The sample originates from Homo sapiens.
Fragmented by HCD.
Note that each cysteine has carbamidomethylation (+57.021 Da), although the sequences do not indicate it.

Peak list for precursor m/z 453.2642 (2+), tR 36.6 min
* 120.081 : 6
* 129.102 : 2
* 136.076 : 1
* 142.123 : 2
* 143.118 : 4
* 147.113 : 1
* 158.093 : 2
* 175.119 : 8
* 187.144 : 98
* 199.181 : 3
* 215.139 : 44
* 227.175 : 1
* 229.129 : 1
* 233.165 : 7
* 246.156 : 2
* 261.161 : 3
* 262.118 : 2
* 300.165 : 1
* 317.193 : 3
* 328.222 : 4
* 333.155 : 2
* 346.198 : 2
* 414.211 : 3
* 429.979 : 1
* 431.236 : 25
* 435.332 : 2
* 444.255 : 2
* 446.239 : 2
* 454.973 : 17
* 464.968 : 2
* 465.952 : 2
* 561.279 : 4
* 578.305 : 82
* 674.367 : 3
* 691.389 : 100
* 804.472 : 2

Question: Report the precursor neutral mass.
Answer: Neutral mass: 904.514 Da; formula: (m/z − 1.00728) × 2.

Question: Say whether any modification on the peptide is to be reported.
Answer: Negative.

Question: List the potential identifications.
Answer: TLIFNAAR
Confidence: confident, 99%

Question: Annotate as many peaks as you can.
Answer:
- imm. F, 120.081
- y1-NH3+, 158.093
- y1+, 175.119
- a2+, 187.144
- int(LI-CO), 199.181
- b2+, 215.139
- int(LI), 227.175
- y2-NH3+, 229.129
- int(IF-CO), 233.165
- y2+, 246.156
- int(IF), 261.161
- int(FN), 262.118
- y3-NH3+, 300.165
- y3+, 317.193
- b3+, 328.222
- int(FNA), 333.155
- y6++, 346.198
- y4-NH3+, 414.211
- y4+, 431.236
- precursor-H2O++, 444.255
- int(IFNA), 446.239
- y5-NH3+, 561.279
- y5+, 578.305
- y6-NH3+, 674.367
- y6+, 691.389
- y7+, 804.472

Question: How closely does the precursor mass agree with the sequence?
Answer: By calculation the m/z is 453.2638, which means an error of +0.9 ppm.

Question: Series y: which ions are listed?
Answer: y1, y2, y3, y4, y5, y6 and y7.